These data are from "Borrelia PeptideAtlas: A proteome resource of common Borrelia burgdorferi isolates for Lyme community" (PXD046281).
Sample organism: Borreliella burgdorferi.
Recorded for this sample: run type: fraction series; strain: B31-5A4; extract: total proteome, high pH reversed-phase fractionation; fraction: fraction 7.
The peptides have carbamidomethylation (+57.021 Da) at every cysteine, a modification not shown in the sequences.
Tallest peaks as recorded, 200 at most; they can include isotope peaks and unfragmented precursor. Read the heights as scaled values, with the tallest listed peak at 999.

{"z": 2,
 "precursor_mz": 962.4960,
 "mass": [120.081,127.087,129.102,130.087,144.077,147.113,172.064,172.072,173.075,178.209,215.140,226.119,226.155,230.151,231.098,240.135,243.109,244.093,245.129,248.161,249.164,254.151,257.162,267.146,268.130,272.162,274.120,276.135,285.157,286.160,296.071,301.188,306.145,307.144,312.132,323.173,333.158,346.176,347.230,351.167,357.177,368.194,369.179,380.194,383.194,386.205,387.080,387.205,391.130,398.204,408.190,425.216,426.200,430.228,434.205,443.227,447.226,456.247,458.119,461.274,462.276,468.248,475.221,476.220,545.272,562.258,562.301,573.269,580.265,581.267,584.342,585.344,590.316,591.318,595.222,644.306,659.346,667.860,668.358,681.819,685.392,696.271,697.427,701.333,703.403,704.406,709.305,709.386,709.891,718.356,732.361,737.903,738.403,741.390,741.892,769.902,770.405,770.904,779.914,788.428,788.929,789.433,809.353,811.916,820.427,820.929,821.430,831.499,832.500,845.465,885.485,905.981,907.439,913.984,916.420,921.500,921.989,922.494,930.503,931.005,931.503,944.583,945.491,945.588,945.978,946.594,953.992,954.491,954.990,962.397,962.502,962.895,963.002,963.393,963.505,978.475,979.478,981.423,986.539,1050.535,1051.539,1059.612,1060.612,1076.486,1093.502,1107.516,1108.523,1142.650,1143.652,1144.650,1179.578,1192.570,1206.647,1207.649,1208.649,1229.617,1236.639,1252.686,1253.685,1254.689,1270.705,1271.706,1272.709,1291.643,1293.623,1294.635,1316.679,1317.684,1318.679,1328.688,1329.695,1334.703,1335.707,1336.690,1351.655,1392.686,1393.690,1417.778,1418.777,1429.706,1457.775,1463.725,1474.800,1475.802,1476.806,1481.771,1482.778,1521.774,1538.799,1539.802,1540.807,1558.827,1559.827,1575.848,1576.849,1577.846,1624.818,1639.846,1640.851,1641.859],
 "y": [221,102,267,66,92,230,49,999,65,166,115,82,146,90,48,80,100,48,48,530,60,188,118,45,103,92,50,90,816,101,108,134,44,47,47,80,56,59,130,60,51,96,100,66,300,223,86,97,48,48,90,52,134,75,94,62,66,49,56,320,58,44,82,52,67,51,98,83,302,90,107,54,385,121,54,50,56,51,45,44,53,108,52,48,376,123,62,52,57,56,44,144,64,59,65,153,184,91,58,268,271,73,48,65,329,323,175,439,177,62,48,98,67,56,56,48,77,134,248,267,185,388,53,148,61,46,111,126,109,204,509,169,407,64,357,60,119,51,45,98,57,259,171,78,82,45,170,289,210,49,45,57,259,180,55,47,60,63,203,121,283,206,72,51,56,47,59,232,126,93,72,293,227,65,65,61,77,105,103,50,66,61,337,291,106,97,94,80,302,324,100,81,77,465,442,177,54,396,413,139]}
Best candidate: NGITGFQM(ox)DIKIENVTK 0.99
Elemental formula: C83H138N22O28S | Calculated monoisotopic mass: 1922.9772 Da | Intensity explained: 69% | Order not fixed by the main ion series: N1-G2, F6-Q7, I12-E13
Ion assignments: imm F (120.081), y1-H2O+ (129.102), y1-NH3+ (130.087), a2+ (144.077), y1+ (147.113), b2+ (172.072), b2+ isotope (173.075), internal IT (215.140), y2-H2O+ (230.151), internal EN (244.093), y2+ (248.161), y2+ isotope (249.164), internal GIT-H2O (254.151), a3+ (257.162), b3-H2O+ (267.146), b3-NH3+ (268.130), internal GIT (272.162), internal FQ (276.135), b3+ (285.157), b3+ isotope (286.160), internal TGF (306.145), internal GFQ (333.158), y3+ (347.230), internal IEN (357.177), b4-H2O+ (368.194), b4-NH3+ (369.179), b4+ (386.205), b4+ isotope (387.205), internal QM(ox)D (391.130), b5-H2O+ (425.216), b5-NH3+ (426.200), internal TGFQ (434.205), b5+ (443.227), internal IENV (456.247), y4+ (461.274), y4+ isotope (462.276), b6-NH3+ (573.269), y6-H2O+ (685.392), b7-NH3+ (701.333), y6+ (703.403), y6+ isotope (704.406), y12-CH4SO++ (709.386), y12-CH4SO++ isotope (709.891), b7+ (718.356), b13++ (732.361), y13-CH4SO++ (737.903), y13-CH4SO++ isotope (738.403), y12++ (741.390), y12++ isotope (741.892), y13++ (769.902), y13++ isotope (770.405), y13++ 2nd isotope (770.904), y14-CH4SO++ (788.428), y14-CH4SO++ isotope (788.929), y14-CH4SO++ 2nd isotope (789.433), y14-NH3++ (811.916), y14++ (820.427), y14++ isotope (820.929), y14++ 2nd isotope (821.430), y7+ (831.499), y7+ isotope (832.500), b9-CH4SO+ (916.420), precursor-CH4SO++ (930.503), precursor-CH4SO++ isotope (931.005), precursor-CH4SO++ 2nd isotope (931.503), y8+ (944.583), y8+ isotope (945.588), y8+ 2nd isotope (946.594), precursor-NH3++ (953.992), precursor-NH3++ isotope (954.491), precursor-NH3++ 2nd isotope (954.990), precursor++ (962.502), precursor++ isotope (963.002), precursor++ 2nd isotope (963.505), y9+ (1059.612), y9+ isotope (1060.612), b10-NH3+ (1076.486), b10+ (1093.502), y10-CH4SO+ (1142.650), y10-CH4SO+ isotope (1143.652), y10-CH4SO+ 2nd isotope (1144.650), y10+ (1206.647), y10+ isotope (1207.649), y10+ 2nd isotope (1208.649), y11-CH4SO+ (1270.705), y11-CH4SO+ isotope (1271.706), y11-CH4SO+ 2nd isotope (1272.709), b12-H2O+ (1316.679), y12-CH4SO+ (1417.778), y12-CH4SO+ isotope (1418.777), b13+ (1463.725), y13-CH4SO+ (1474.800), y13-CH4SO+ isotope (1475.802), y13-CH4SO+ 2nd isotope (1476.806), y12+ (1481.771), y12+ isotope (1482.778), y13-NH3+ (1521.774), y13+ (1538.799), y13+ isotope (1539.802), y13+ 2nd isotope (1540.807), y14-CH4SO+ (1575.848), y14-CH4SO+ isotope (1576.849), y14-CH4SO+ 2nd isotope (1577.846), y14+ (1639.846), y14+ isotope (1640.851), y14+ 2nd isotope (1641.859)